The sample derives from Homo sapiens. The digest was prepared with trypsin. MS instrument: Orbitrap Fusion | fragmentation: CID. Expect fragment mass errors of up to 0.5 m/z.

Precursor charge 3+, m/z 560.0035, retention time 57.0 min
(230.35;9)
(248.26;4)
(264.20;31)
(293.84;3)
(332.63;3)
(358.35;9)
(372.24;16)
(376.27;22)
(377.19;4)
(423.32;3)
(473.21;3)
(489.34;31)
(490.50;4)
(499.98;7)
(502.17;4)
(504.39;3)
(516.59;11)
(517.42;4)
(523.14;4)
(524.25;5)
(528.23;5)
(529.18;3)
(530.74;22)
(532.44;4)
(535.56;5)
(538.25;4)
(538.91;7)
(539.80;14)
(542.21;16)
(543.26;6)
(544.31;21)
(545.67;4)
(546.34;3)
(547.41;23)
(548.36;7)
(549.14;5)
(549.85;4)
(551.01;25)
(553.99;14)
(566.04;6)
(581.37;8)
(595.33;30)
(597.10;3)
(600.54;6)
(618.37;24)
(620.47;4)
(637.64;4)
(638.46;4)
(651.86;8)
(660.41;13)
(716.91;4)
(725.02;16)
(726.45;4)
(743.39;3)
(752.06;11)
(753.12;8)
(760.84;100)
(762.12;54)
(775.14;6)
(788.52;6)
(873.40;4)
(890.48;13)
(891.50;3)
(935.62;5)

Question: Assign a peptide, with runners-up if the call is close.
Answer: {"(tmt)-VREEFK(ac)ELK(tmt)": "confident, 99%"}

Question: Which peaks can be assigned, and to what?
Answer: y1 = 376.27, y2 = 489.34, y3 = 618.37, y4 = 788.52, y5 = 935.62, b4 = 743.39, b4^2 = 372.24, b5 = 890.48, b6^2 = 530.74, b7^2 = 595.33, b8^2 = 651.86, y1-H2O = 358.35, prec-H2O^3 = 553.99, y1 13C = 377.19, y2 13C = 490.50, b5 13C = 891.50